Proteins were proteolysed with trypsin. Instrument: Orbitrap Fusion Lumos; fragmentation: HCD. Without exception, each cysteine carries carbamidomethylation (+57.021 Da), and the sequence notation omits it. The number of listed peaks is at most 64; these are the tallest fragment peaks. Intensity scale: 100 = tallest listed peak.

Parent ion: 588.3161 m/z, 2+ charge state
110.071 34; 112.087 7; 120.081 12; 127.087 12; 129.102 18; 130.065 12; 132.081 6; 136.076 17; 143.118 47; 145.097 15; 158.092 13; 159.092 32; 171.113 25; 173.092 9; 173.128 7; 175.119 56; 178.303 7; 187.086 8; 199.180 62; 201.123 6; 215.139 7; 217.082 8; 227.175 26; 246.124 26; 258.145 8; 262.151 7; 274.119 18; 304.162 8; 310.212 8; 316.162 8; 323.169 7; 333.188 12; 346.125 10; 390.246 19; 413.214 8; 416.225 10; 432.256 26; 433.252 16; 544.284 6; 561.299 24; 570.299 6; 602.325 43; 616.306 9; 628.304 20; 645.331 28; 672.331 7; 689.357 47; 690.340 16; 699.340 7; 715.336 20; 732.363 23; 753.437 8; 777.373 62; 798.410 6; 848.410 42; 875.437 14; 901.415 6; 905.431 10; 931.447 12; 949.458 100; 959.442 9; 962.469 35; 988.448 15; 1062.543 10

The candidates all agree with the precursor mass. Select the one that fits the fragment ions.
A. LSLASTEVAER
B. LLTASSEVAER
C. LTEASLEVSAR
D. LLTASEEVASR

D: LLTASEEVASR. How many b and y ions match? 4 for A, 8 for B, 6 for C and 11 for D.

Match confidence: 99%
Peak annotations:
m/z 949.458: y9+
m/z 777.373: y7+
m/z 199.180: a2+
m/z 175.119: y1+
m/z 143.118: internal-VA-CO
m/z 848.410: y8+
m/z 432.256: y4+
m/z 227.175: b2+
m/z 171.113: internal-VA
m/z 561.299: y5+
m/z 690.340: y6+
m/z 145.097: internal-TA-CO
m/z 158.092: y1-NH3+
m/z 931.447: y9-H2O+
m/z 333.188: y3+
m/z 1062.543: y10+
m/z 346.125: internal-SEE
m/z 173.092: internal-TA
m/z 310.212: b3-H2O+
m/z 217.082: internal-SE
m/z 258.145: internal-VAS
m/z 316.162: y3-NH3+
m/z 262.151: y2+
m/z 215.139: internal-LT
m/z 672.331: y6-H2O+
m/z 112.087: Imm-R-NH3